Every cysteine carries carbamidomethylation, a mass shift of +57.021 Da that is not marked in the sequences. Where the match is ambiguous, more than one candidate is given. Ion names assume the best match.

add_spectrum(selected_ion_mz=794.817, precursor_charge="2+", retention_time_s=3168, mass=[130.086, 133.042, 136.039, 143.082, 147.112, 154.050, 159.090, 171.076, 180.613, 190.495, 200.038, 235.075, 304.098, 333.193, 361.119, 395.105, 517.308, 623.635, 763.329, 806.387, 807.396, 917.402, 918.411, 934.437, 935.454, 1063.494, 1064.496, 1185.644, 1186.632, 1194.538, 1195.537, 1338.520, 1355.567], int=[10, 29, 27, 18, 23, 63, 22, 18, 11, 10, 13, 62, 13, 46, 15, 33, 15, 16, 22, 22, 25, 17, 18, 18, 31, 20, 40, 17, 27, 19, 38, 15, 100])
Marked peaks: 147.112 is y(1) +K | 333.193 is y(2) +W | 517.308 is y(4) +AL | 806.387 is y(6) +CE | 934.437 is y(7) +Q | 1063.494 is y(8) +E | 1194.538 is y(9) +M | 235.075 is b(2) +SM[Oxidation] | 395.105 is b(3) +C | 130.086 is y(1)-NH3 | 917.402 is y(7)-NH3 | 171.076 is b(2)-CH4SO | 361.119 is internal CEA | 133.042 is imm C(cam) | 159.090 is imm W | 918.411 is y(7)-NH3 iso1
Best match: SM[Oxidation]CMEQCEALWK
How sure: 0.99
Modifications: oxidation on M2
Molecular formula: C64H101N17O22S4
Monoisotopic mass: 1587.6190 Da
Matched intensity: 44%
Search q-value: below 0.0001
Protein: Rhoptry neck protein 2 (RON2, B6KV60)
Position in protein: 1143-1154
Species: Toxoplasma gondii
Measured neutral mass: 1587.619 Da

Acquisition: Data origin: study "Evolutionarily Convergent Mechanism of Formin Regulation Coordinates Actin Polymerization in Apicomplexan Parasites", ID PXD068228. Taxonomy: Toxoplasma gondii ME49. Conditions of this sample: strain: ME49; extract: in-gel tryptic digest. Proteolytic enzyme: trypsin. The instrument was Orbitrap Eclipse.